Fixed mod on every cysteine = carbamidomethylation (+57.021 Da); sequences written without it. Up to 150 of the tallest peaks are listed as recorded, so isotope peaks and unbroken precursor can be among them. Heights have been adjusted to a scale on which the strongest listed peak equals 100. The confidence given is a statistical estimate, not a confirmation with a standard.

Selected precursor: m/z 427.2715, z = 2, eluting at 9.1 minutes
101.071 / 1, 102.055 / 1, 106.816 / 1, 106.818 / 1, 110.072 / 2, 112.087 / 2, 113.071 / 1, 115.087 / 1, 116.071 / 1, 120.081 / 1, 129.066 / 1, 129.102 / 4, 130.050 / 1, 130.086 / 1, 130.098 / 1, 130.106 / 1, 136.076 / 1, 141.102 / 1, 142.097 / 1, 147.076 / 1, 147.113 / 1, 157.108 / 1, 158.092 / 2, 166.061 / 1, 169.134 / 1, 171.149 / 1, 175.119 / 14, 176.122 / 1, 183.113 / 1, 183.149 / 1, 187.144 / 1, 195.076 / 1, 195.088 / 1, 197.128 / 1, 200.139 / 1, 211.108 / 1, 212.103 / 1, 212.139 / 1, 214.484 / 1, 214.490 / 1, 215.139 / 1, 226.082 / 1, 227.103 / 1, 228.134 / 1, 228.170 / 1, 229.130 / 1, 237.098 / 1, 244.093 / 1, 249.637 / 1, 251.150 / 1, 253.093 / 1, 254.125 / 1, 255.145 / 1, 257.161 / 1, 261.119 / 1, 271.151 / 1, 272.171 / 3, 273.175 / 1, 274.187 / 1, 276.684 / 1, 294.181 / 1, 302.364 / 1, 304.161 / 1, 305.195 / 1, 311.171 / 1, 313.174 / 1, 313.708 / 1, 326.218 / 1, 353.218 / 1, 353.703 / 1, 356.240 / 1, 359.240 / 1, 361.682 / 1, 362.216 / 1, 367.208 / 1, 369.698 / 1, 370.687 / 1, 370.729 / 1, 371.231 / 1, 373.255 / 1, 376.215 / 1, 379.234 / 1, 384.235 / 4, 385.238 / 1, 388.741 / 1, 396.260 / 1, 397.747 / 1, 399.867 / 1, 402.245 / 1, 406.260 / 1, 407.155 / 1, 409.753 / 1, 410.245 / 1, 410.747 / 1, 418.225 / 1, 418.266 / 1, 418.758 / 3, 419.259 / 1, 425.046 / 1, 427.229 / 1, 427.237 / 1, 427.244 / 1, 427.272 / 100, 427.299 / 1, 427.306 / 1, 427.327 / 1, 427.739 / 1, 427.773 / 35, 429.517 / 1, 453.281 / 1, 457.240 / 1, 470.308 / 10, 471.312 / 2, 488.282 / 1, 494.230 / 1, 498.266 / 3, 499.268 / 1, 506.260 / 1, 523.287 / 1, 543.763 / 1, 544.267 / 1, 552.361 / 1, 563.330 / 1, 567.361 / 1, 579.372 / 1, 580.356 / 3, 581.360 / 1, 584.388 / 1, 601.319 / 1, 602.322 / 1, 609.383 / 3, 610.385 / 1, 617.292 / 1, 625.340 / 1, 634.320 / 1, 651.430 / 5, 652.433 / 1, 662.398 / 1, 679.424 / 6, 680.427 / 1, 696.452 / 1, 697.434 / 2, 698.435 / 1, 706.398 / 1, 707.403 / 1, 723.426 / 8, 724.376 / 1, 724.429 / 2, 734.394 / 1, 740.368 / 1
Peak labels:
175.12 y1+
274.19 y2+
373.26 y3+
470.31 y4+
313.71 y5++
370.73 y6++
228.13 b2+
384.24 b3+
580.36 b5+
679.42 b6+
157.11 y1-H2O+
158.09 y1-NH3+
257.16 y2-NH3+
453.28 y4-NH3+
609.38 y5-NH3+
305.20 y5-NH3++
723.43 y6-NH3+
362.22 y6-NH3++
211.11 b2-NH3+
367.21 b3-NH3+
563.33 b5-NH3+
662.40 b6-NH3+
200.14 a2+
356.24 a3+
552.36 a5+
651.43 a6+
418.27 precursor-H2O++
418.76 precursor-NH3++
427.27 precursor++
169.13 int. PV-CO
197.13 int. PV
271.15 int. NR
112.09 imm R-NH3
176.12 y1+ isotope
371.23 y6++ isotope
385.24 b3+ isotope
419.26 precursor-NH3++ isotope
471.31 y4+ isotope
581.36 b5+ isotope
610.39 y5-NH3+ isotope
652.43 a6+ isotope
680.43 b6+ isotope
724.43 y6-NH3+ isotope
Rank 1: INRPVVR
ID confidence: confident, 99%
Close rivals: none close
Matched intensity: 67%
Organism: Legionella pneumophila
Measured neutral mass: 852.528 Da
Termini: one end was not made by the enzyme
Order not fixed by the main ion series: none

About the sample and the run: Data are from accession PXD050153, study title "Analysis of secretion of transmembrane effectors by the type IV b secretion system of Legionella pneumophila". Derived from Legionella pneumophila. Digestion was done with trypsin. Fragmentation was carried out by HCD, with Q Exactive as the instrument.